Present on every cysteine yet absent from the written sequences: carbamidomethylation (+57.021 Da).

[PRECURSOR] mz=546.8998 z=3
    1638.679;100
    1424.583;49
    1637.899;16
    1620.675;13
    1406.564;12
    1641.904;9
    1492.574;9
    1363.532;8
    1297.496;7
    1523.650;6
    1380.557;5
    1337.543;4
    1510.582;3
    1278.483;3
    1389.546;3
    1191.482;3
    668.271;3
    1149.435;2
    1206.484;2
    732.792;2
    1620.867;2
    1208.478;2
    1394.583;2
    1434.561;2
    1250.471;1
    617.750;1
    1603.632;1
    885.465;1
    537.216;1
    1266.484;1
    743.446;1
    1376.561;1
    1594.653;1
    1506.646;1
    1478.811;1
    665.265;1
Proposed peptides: unassigned

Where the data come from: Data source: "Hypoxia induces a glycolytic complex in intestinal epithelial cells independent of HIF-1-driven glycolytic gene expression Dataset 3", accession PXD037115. In terms of species, the sample is from Homo sapiens. The sample: strain: Caco-2; material: cells. Proteolysis: trypsin. MS instrument: Q Exactive. Charge deconvolution was applied to those fragments whose charge was readable.